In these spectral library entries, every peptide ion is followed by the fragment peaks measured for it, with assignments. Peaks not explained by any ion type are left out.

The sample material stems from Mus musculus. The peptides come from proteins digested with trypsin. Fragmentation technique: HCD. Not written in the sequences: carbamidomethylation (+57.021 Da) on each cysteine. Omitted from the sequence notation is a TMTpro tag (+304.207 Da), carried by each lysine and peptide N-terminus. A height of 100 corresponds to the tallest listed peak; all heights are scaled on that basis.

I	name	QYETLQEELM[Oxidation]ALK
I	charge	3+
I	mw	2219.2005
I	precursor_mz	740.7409
#MZ	Abundance	assignment
136.08	13	imm(Y)
187.14	6	TL-CO internal
191.08	7	M[Oxidation]A-CO internal
197.13	6	TL-H2O internal
215.14	4	TL internal
219.08	5	M[Oxidation]A internal
241.08	10	EE-H2O internal
242.15	10	LQ internal
258.11	20	QE internal
259.09	12	EE internal
261.13	6	LM[Oxidation] internal
305.22	5	intact tag
332.16	6	LM[Oxidation]A internal
369.14	7	QEE-H2O internal
372.16	5	ELM[Oxidation]-H2O internal
387.15	11	QEE internal
390.17	6	ELM[Oxidation] internal
433.27	22	b1
451.32	100	y1
500.24	4	LQEE internal
564.40	58	y2
596.34	13	b2
635.44	47	y3
697.38	4	a3
718.48	19	y4-CH4SO
725.38	34	b3
782.48	29	y4
808.42	26	b4-H2O
826.43	58	b4
831.56	9	y5-CH4SO
895.56	9	y5
911.52	5	a5
921.50	9	b5-H2O
939.51	56	b5
1024.60	4	y6
1067.57	31	b6
1196.61	10	b7
1325.66	17	b8
1438.74	4	b9
$$$$
Est. probability: 0.99